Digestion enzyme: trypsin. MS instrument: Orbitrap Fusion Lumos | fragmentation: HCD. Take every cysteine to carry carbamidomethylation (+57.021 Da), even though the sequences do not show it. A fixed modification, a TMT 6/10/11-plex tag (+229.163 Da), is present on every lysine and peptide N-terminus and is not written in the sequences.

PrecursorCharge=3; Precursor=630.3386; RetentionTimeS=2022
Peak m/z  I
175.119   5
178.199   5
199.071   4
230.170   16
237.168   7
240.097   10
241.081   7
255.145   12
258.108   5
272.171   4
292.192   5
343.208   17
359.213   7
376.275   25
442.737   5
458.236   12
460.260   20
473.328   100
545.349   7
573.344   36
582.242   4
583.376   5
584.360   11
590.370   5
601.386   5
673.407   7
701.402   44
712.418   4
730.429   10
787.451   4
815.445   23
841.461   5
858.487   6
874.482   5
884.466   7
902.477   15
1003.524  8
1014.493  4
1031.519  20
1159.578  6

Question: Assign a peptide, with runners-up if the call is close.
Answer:
1) ETLQNSEQEQPK, probability 99%

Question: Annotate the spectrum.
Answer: tag ion 230.170 | y2^2 237.168 | internal EQ-H2O 240.097 | internal EQ 258.108 | b1 359.213 | y1 376.275 | b2 460.260 | y2 473.328 | a3 545.349 | b3 573.344 | y3-H2O 583.376 | y3-NH3 584.360 | y3 601.386 | a4 673.407 | b4 701.402 | y4-H2O 712.418 | y4 730.429 | a5 787.451 | b5 815.445 | y5-NH3 841.461 | y5 858.487 | a6 874.482 | b6-H2O 884.466 | b6 902.477 | a7 1003.524 | b7-NH3 1014.493 | b7 1031.519 | b8 1159.578